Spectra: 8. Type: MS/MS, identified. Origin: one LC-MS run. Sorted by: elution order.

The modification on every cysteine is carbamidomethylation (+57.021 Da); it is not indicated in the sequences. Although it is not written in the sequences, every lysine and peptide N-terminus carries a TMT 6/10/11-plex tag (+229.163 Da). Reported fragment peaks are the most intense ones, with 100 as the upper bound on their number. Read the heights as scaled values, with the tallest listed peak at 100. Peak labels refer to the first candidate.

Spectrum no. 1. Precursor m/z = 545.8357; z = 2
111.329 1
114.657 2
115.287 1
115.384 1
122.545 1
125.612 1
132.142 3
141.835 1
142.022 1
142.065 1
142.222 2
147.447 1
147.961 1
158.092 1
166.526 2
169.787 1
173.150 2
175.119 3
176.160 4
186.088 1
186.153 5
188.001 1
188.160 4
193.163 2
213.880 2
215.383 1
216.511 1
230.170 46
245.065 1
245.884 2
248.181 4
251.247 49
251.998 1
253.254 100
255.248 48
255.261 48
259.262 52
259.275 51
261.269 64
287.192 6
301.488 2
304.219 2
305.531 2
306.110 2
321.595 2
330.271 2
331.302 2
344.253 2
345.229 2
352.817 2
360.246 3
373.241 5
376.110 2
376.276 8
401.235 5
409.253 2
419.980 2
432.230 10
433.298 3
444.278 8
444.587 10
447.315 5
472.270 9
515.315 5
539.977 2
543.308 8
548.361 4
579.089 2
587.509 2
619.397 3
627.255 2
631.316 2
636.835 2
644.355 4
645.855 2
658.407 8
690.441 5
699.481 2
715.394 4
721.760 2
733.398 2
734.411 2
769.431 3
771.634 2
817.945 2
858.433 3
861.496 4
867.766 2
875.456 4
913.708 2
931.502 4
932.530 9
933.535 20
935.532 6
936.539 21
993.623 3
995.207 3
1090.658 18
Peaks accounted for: intact tag at 230.170, prec at 1090.658, b3 at 472.270, b4 at 543.308, y1 at 376.276, a3 at 444.278, b1 at 287.192, y5 at 690.441, y2 at 447.315, a4 at 515.315, b2 at 401.235, a2 at 373.241, y3 at 548.361, b5 at 644.355, b6 at 715.394, y4 at 619.397
Sequence: GNAATAK (90%)
Molecular formula: C41[13C]8H85N11[15N]2O14
Monoisotopic mass: 1089.6548 Da
Explained intensity: 18%
Bonds covered: 6 of 6
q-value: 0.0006
Neutral mass: 1089.657 Da
Order not fixed by the main ion series: none

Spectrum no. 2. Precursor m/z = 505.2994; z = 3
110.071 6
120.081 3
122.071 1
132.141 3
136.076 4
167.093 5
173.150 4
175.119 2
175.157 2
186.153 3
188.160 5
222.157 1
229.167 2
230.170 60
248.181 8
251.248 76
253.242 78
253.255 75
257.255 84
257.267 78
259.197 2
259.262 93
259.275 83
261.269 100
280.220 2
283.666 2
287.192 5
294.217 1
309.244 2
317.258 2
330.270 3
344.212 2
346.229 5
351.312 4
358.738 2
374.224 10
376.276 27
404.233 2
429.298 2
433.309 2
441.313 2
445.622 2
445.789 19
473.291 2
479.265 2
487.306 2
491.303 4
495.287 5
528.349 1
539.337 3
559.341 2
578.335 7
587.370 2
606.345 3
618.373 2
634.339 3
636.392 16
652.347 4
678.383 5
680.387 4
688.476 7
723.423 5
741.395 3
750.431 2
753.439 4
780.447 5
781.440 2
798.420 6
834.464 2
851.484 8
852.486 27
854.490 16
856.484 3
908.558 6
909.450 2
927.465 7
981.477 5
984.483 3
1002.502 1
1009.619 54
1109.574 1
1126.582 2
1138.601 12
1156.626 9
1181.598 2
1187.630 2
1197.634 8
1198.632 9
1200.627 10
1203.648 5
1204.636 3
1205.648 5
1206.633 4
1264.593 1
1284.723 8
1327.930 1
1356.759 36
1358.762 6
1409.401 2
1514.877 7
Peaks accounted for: intact tag at 230.170, y1 at 376.276, b6 at 1138.601, y6 at 927.465, y3 at 578.335, a2 at 688.476, y5 at 798.420, immonium Y at 136.076, y2 at 491.303, y4 at 741.395, b2++ at 358.738, y2-H2O at 473.291, y6-H2O at 909.450, b1++ at 294.217
Sequence: KEGYSDK (90%)
Molecular formula: C59[13C]12H115N12[15N]3O20
Monoisotopic mass: 1512.8756 Da
Explained intensity: 12%
Bonds covered: 6 of 6
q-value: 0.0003
Neutral mass: 1512.876 Da
Order not fixed by the main ion series: none

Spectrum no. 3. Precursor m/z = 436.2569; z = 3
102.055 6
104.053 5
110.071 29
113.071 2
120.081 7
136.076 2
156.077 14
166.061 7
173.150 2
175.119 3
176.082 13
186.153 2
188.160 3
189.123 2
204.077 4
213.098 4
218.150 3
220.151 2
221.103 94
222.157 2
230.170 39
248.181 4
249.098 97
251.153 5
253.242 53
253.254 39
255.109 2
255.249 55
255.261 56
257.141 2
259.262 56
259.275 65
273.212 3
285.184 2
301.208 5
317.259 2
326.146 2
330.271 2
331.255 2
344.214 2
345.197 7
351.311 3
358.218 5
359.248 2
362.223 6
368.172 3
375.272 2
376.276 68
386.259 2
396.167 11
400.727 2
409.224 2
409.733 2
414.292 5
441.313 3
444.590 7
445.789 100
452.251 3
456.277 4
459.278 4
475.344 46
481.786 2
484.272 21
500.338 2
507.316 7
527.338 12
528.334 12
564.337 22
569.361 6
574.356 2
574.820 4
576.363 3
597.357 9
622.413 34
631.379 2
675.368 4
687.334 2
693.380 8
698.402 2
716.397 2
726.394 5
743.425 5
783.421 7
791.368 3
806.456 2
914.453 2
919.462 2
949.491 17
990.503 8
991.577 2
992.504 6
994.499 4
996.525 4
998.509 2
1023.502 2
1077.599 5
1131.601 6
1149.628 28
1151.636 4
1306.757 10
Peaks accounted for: y1 at 376.276, intact tag at 230.170, y3 at 564.337, b2-NH3 at 484.272, prec at 1306.757, b3-NH3 at 597.357, y4 at 693.380, b1 at 345.197, b5-NH3 at 783.421, y2 at 507.316, immonium E at 102.055, b2++ at 251.153, b4 at 743.425, immonium M at 104.053, b4-NH3 at 726.394, y4-H2O at 675.368, b6-NH3 at 914.453, y1-NH3 at 359.248, y6++ at 481.786, b5++ at 400.727
Sequence: DRIEGMK (90%)
Molecular formula: C50[13C]8H101N13[15N]2O16S
Monoisotopic mass: 1305.7481 Da
Explained intensity: 19%
Bonds covered: 6 of 6
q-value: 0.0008
Neutral mass: 1305.749 Da
Order not fixed by the main ion series: none

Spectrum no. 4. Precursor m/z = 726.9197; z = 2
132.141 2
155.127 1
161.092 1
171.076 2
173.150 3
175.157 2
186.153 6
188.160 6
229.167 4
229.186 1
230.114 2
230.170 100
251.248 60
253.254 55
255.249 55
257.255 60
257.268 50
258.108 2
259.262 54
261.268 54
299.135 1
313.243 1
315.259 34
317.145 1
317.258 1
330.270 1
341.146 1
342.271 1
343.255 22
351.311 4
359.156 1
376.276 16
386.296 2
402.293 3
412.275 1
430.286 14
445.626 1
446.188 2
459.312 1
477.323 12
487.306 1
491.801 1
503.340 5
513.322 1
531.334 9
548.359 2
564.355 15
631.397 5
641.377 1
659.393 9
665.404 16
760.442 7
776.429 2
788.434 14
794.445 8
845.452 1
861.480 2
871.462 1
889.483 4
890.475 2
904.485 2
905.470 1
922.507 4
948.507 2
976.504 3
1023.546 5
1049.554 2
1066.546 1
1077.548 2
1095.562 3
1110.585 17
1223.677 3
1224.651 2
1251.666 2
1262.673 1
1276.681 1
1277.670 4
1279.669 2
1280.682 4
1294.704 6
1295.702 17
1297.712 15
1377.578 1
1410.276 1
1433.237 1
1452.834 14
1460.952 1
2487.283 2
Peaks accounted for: intact tag at 230.170, a1 at 315.259, b1 at 343.255, y8 at 1110.585, y4 at 665.404, y1 at 376.276, y3 at 564.355, prec at 1452.834, b5 at 788.434, b2 at 430.286, y2 at 477.323, b4 at 659.393, b3 at 531.334, y5 at 794.445, a5 at 760.442, y7 at 1023.546, a4 at 631.397, a3 at 503.340, y6 at 922.507, b6 at 889.483, a2 at 402.293, y5-H2O at 776.429, STQE internal at 446.188, y6-H2O at 904.485, y6-NH3 at 905.470, b3-H2O at 513.322, TQE internal at 359.156, y2-H2O at 459.312, b4-H2O at 641.377, STQ internal at 317.145, b2-H2O at 412.275, STQ-H2O internal at 299.135, TQE-H2O internal at 341.146
Sequence: ISTQETSTK (99%)
Molecular formula: C56[13C]8H111N13[15N]2O22
Monoisotopic mass: 1451.8237 Da
Explained intensity: 40%
Bonds covered: 8 of 8
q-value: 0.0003
Neutral mass: 1451.825 Da
Order not fixed by the main ion series: none

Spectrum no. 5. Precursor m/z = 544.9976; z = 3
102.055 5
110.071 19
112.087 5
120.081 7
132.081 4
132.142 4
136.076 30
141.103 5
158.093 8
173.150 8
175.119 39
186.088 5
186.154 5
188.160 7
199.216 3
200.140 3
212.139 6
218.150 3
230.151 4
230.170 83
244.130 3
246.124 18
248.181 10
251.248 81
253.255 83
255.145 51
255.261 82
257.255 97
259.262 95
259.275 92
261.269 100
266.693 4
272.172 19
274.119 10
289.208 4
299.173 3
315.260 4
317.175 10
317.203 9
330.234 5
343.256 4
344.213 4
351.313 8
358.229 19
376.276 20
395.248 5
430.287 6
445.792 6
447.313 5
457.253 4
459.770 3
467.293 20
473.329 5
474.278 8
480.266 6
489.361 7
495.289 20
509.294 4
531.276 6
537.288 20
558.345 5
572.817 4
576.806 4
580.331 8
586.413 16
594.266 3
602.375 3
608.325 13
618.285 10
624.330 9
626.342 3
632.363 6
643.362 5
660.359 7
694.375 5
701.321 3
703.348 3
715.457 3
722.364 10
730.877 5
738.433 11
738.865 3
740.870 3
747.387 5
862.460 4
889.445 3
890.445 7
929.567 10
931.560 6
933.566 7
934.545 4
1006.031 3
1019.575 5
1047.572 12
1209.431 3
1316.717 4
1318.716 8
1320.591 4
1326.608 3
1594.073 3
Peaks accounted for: intact tag at 230.170, y1 at 376.276, y4++ at 358.229, y3 at 586.413, b5 at 1047.572, b1 at 317.203, y2 at 489.361, y6++ at 480.266, immonium E at 102.055, b3++ at 395.248, a5 at 1019.575, a1 at 289.208, b6++ at 572.817, y4 at 715.457, b4++ at 459.770
Sequence: SKDEEPLK (90%)
Molecular formula: C64[13C]12H128N13[15N]3O22
Monoisotopic mass: 1631.9703 Da
Explained intensity: 14%
Bonds covered: 7 of 7
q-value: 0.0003
Neutral mass: 1631.971 Da
Order not fixed by the main ion series: none

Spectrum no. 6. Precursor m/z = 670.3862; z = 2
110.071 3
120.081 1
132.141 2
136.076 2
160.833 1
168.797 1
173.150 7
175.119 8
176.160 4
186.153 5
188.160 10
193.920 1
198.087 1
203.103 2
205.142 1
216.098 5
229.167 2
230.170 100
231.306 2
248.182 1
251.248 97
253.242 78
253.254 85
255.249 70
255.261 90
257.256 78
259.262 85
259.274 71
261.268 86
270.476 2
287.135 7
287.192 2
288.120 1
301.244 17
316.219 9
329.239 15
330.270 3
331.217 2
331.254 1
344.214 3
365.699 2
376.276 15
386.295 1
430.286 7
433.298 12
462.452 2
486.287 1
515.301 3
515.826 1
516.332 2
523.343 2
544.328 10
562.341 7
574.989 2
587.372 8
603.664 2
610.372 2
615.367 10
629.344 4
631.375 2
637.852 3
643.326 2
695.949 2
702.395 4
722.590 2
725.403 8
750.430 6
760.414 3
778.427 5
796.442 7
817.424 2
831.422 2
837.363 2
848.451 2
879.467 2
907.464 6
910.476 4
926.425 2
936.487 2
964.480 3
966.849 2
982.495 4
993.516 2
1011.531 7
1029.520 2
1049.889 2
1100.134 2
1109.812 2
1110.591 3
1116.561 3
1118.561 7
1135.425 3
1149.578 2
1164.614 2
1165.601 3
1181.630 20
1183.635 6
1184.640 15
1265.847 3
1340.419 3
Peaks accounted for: intact tag at 230.170, a1 at 301.244, y1 at 376.276, b1 at 329.239, y2 at 433.298, b3 at 544.328, b4 at 615.367, y4 at 725.403, a4 at 587.372, y5 at 796.442, y3 at 562.341, b2 at 430.286, y7 at 1011.531, b6 at 907.464, a5 at 750.430, b5 at 778.427, y6 at 910.476, b5-H2O at 760.414, a3 at 516.332, immonium Y at 136.076, y7-H2O at 993.516
Sequence: VTNAYEGK (90%)
Molecular formula: C54[13C]8H100N12[15N]2O18
Monoisotopic mass: 1338.7549 Da
Explained intensity: 21%
Bonds covered: 7 of 7
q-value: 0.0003
Neutral mass: 1338.758 Da
Order not fixed by the main ion series: none

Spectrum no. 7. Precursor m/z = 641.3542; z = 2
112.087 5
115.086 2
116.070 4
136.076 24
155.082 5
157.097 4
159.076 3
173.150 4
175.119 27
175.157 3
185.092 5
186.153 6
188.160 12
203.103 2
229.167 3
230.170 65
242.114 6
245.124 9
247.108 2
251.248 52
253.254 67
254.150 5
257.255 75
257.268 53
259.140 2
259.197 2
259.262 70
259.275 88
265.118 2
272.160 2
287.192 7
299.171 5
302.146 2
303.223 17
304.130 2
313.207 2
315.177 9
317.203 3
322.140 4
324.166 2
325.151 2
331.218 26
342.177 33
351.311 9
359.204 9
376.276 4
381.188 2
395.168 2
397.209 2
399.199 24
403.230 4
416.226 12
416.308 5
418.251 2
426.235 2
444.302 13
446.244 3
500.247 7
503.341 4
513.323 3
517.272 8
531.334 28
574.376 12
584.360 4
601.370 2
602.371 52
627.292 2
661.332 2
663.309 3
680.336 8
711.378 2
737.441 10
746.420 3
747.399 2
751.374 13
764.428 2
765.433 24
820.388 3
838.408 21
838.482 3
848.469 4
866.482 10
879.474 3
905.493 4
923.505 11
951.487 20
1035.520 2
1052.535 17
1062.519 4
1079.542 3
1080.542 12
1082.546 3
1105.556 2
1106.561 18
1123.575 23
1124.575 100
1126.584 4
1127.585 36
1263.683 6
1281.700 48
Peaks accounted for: intact tag at 230.170, b4 at 602.371, prec at 1281.700, y3-NH3 at 342.177, b3 at 531.334, y1 at 175.119, b1 at 331.218, b5 at 765.433, immonium Y at 136.076, y4-NH3 at 399.199, y8 at 838.408, y9 at 951.487, a1 at 303.223, b2 at 444.302, y7 at 751.374, y4 at 416.226, a4 at 574.376, b7 at 923.505, b6 at 866.482, a5 at 737.441, y2-NH3 at 245.124, y3 at 359.204, y6 at 680.336, y5 at 517.272, y5-NH3 at 500.247, GPS internal at 242.114, a2 at 416.308, immonium R-NH3 at 112.087, LSA-H2O internal at 254.150, a3 at 503.341, b7-H2O at 905.493, SAY internal at 322.140, b4-H2O at 584.360, b6-H2O at 848.469, b3-H2O at 513.323, y8-H2O at 820.388, a6 at 838.482, y6-NH3 at 663.309, y5++ at 259.140, LSA internal at 272.160, SAY-H2O internal at 304.130
Sequence: TLSAYTGPSR (99%)
Molecular formula: C53[13C]4H93N14[15N]O18
Monoisotopic mass: 1280.6928 Da
Explained intensity: 43%
Bonds covered: 8 of 9
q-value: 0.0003
Neutral mass: 1280.694 Da
Order not fixed by the main ion series: P8-S9

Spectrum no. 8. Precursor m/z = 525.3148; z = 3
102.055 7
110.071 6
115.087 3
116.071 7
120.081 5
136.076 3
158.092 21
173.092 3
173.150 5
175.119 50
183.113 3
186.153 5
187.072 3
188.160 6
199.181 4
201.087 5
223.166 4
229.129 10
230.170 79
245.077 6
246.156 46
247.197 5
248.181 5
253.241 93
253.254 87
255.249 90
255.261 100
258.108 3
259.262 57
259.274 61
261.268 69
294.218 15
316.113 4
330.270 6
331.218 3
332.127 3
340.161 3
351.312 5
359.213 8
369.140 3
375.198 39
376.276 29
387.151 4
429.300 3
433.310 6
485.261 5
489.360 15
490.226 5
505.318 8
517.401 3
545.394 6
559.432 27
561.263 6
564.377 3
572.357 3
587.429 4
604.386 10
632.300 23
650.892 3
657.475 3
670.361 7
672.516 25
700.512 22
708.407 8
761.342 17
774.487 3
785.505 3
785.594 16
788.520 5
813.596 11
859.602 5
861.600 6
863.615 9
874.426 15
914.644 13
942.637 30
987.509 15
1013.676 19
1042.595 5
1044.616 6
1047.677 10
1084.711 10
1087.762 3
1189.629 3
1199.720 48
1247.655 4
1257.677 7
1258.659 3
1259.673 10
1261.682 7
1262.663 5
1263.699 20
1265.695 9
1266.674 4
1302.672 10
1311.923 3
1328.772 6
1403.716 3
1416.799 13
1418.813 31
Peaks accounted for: intact tag at 230.170, y1 at 175.119, y2 at 246.156, y3 at 375.198, b4 at 942.637, a1 at 559.432, a2 at 672.516, y6 at 632.300, b2 at 700.512, y1-NH3 at 158.092, b5 at 1013.676, y7 at 761.342, a3 at 785.594, y8 at 874.426, b1++ at 294.218, y9 at 987.509, a4 at 914.644, b3 at 813.596, b6 at 1084.711, y2-NH3 at 229.129, immonium E at 102.055, y5 at 561.263, b8 at 1328.772, y4 at 490.226, b1 at 587.429, EAAD internal at 387.151, ADE internal at 316.113, AAD internal at 258.108
Sequence: KLIEAADEAR (99%)
Molecular formula: C63[13C]8H122N16[15N]2O21
Monoisotopic mass: 1572.9241 Da
Explained intensity: 35%
Bonds covered: 9 of 9
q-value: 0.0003
Neutral mass: 1572.923 Da
Order not fixed by the main ion series: none

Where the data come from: The sample was obtained from Mytilus galloprovincialis. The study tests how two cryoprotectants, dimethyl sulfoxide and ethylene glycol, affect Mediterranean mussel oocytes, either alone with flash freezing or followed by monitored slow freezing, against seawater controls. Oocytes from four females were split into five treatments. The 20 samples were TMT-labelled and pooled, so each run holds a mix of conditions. The sample: material: oocytes; multiplexed conditions: seawater control, DMSO 1.5 M, ethylene glycol 1.5 M, each cryoprotectant with flash freezing or monitored slow freezing; fraction: 4. Protein digestion was performed with trypsin. MS instrument: LTQ Orbitrap Elite.